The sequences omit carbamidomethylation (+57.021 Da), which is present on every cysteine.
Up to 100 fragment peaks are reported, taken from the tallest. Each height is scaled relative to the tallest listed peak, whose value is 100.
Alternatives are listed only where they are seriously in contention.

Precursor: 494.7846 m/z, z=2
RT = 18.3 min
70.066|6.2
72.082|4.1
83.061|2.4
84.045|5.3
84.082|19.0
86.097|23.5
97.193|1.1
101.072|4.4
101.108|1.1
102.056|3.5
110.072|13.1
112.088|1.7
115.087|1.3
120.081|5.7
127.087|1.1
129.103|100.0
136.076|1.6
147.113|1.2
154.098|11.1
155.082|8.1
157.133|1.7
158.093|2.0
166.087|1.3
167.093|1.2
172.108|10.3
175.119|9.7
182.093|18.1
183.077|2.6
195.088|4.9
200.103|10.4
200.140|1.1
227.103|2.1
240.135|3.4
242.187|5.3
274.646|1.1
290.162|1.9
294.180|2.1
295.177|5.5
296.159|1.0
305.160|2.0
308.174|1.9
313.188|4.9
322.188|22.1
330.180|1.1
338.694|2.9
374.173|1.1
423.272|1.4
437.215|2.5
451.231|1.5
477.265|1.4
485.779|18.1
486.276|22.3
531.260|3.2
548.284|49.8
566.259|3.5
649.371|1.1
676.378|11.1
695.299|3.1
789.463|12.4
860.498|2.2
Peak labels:
70.07 → imm(P)
84.05 → imm(E-H2O)
84.08 → imm(K-NH3)
86.10 → imm(L/I)
101.07 → a1
101.11 → imm(K)
102.06 → imm(E)
112.09 → imm(R-NH3)
120.08 → imm(F)
158.09 → y1-NH3
172.11 → a2
175.12 → y1
182.09 → b2-H2O
183.08 → b2-NH3
200.10 → b2
227.10 → internal PE
242.19 → internal LK
274.65 → y4++
295.18 → b3-H2O
296.16 → b3-NH3
305.16 → y2-NH3
313.19 → b3
322.19 → y2
330.18 → y5-NH3++
338.69 → y5++
374.17 → internal PEF
423.27 → b4-H2O
451.23 → y3
485.78 → parent-H2O++
486.28 → parent-H2O++ M+1
531.26 → y4-NH3
548.28 → y4
649.37 → b6-H2O
676.38 → y5
789.46 → y6
860.50 → y7
Sequences that fit:
* QALKPEFR [very high, 99%]
Molecular formula: C45H73N13O12
Calculated mass: 987.5502 Da
Precursor error: +4.5 ppm
Share of listed intensity explained: 63%
Cleavages seen: 7 of 7

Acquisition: Protease used: trypsin. Spectra from Q Exactive HF.